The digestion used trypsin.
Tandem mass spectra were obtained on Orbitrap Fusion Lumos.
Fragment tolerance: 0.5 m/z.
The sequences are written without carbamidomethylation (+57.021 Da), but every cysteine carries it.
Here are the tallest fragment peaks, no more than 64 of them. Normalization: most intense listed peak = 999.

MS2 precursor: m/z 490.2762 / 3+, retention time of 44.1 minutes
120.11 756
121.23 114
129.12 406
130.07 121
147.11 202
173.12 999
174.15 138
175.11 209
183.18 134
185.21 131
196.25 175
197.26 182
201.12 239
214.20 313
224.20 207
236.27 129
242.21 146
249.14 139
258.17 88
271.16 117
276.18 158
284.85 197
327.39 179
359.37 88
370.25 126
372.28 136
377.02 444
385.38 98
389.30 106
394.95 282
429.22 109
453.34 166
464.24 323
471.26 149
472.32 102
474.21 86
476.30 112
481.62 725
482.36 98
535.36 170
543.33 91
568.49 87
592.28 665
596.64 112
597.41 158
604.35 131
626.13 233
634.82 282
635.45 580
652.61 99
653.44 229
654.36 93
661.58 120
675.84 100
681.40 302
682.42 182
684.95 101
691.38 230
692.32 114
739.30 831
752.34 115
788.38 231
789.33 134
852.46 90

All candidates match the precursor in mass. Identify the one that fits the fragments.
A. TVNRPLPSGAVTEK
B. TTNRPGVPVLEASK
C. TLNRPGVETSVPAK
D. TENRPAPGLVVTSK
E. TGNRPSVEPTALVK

Option A. Matched ions (b and y): 18 for A, 3 for B, 3 for C, 2 for D and 5 for E.

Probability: 99%
What each peak is:
147.11: y1
276.18: y2
377.02: y3
476.30: y4
604.35: y6
691.38: y7
788.38: y8
394.95: y8 2+
634.82: y12 2+
201.12: b2
471.26: b4
236.27: b4 2+
284.85: b5 2+
681.40: b6
597.41: b12 2+
129.12: y1-H2O
258.17: y2-H2O
173.12: a2
692.32: y7 isotope
789.33: y8 isotope